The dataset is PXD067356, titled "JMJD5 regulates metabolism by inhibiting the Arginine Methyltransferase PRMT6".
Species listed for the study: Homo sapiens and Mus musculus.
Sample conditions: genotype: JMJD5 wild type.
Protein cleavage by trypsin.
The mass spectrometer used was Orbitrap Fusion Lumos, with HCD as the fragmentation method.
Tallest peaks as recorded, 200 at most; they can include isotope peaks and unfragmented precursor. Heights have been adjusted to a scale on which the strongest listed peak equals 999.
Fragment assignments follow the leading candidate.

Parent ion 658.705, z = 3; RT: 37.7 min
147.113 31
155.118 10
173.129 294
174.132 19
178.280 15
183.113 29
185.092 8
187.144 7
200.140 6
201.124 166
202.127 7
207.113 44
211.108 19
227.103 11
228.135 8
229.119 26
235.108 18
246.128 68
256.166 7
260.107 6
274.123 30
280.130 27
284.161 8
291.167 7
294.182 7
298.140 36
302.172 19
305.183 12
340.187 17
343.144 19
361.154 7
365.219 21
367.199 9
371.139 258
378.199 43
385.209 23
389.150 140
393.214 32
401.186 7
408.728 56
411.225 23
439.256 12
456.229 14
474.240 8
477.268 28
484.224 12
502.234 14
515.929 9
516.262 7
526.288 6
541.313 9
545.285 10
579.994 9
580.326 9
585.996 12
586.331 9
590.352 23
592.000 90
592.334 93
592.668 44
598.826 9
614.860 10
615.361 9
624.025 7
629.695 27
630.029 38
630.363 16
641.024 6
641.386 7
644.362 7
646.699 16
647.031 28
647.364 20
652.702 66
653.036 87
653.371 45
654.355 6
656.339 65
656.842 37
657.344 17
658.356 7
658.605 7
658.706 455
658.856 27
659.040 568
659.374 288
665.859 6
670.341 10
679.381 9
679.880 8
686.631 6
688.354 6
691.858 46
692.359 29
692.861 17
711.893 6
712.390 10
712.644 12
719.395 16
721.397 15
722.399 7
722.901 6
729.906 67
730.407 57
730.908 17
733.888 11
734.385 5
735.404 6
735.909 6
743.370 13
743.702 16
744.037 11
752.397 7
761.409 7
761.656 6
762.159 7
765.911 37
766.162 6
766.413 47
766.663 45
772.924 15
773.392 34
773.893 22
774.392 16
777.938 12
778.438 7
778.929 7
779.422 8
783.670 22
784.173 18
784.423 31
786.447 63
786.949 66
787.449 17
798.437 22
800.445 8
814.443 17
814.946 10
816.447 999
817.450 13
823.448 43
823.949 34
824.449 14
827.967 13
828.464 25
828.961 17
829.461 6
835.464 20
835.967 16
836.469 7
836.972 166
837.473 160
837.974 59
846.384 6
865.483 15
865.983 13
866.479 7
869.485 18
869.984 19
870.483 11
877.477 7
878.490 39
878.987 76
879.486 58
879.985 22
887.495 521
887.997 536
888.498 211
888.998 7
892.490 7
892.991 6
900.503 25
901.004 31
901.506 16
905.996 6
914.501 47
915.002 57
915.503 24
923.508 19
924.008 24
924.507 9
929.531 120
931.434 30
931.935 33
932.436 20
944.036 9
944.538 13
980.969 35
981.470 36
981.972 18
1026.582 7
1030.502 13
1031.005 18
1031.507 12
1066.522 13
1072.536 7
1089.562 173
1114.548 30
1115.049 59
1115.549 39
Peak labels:
659.040 precursor+++ M+1
887.997 y15++ M+1
887.495 y15++
658.706 precursor+++
173.129 a2
659.374 precursor+++ M+2
888.498 y15++ M+2
201.124 b2
836.972 y14++
837.473 y14++ M+1
592.334 y15+++ M+1
592.000 y15+++
653.036 precursor-NH3+++
878.987 b15++
729.906 y12++
786.949 y13++ M+1
652.702 precursor-H2O+++
786.447 y13++
837.974 y14++ M+2
879.486 b15++ M+1
730.407 y12++ M+1
915.002 b16++ M+1
914.501 b16++
653.371 precursor-NH3+++ M+1
592.668 y15+++ M+2
878.490 y15-H2O++
630.029 y16+++ M+1
147.113 y1
183.113 b2-H2O
629.695 y16+++
828.464 y14-NH3++
915.503 b16++ M+2
385.209 b4-H2O
879.985 b15++ M+2
835.464 b14++
302.172 b3
174.132 a2 M+1
730.908 y12++ M+2
787.449 y13++ M+2
828.961 y14-NH3++ M+1
814.443 y7-NH3
835.967 b14++ M+1
630.363 y16+++ M+2
721.397 y12-NH3++
944.538 y16++ M+1
827.967 y14-H2O++
777.938 y13-NH3++
305.183 y3
614.860 y10++
615.361 y10++ M+1
944.036 y16++
679.381 y11++
284.161 b3-H2O
679.880 y11++ M+1
202.127 b2 M+1
778.438 y13-NH3++ M+1
836.469 b14++ M+2
888.998 y15++ M+3
829.461 y14-NH3++ M+2
905.996 b16-NH3++
200.140 y2-H2O
Sequences that fit:
1. SLTTITELQRRIQESAK - 90%
Molecular formula: C83H148N26O29
Calculated mass: 1973.0906 Da
Matched intensity: 55%
Bond coverage: 10 of 16
Protein match: Uveal autoantigen with coiled-coil domains and ankyrin repeats (UACA, Q9BZF9)
Location: 1296-1312
Organism: Homo sapiens
Measured neutral mass: 1973.093 Da
Probably mixed in: EVC[Carbamidomethyl]IPEIVSGSK [z=2] - b2 229.119, y3 291.167, y4 378.199, b3 389.150, y5 477.268, b4 502.234, y6 590.352, y7 719.395, y8 816.447, y9 929.531, y10 1089.562